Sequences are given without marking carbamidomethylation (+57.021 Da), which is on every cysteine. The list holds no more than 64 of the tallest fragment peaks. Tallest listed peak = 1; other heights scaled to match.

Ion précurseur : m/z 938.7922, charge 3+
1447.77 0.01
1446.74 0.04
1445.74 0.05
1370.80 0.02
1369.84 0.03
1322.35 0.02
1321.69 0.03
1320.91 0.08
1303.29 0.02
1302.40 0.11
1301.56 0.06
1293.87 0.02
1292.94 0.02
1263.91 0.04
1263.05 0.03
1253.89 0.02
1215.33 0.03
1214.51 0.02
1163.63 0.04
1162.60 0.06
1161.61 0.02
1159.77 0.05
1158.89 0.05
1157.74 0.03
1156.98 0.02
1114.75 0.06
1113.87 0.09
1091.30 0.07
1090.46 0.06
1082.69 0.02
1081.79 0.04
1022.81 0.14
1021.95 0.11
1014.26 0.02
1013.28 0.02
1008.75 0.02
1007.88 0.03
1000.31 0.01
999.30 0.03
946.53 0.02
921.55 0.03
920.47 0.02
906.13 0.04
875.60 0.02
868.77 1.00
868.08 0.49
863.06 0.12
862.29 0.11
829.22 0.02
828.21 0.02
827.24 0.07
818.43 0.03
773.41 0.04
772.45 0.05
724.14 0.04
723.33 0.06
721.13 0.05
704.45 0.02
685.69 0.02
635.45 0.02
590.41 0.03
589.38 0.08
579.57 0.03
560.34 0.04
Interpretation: VLPGMHHPIQMKPADSEKNN(deam)AVEDR [85%]; else VLPGMHHPIQMKPADSEKN(deam)NAVEDR [10%]
The site of the modification is ambiguous.
Molecular formula: C119H192N36O39S2; Calculated mass: 2813.3589 Da; Intensity explained: 32%; Organism: Homo sapiens; Precursor neutral mass: 2813.355 Da; Order not shown by the fragments: V1-L2, P3-H6, P8-K12, P13-D15, S16-K18, N19-N20, A21-D24
Fragment annotation (top candidate):
y23+++	868.08
y18++	1021.95
b20++	1113.87
y5	589.38
b24++	1320.91
y10	1162.60
y13++	723.33
y13	1445.74
b7	772.45
y13 iso1	1446.74
y10 iso1	1163.63
b18++	999.30
y5 iso1	590.41
b12	1369.84
y7	818.43
b6	635.45
b12 iso1	1370.80

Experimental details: Organism: Homo sapiens. Experimental condition: strain: MCF-10A; material: cells, GFP-CELF1 immunoprecipitate gel band; genotype: overexpression of GFP-tagged wild-type CELF1; extract: trypsin digest. Protease for the digest: trypsin. Spectra from Orbitrap Fusion Lumos, fragmentation method CID. Fragment tolerance: 0.5 m/z.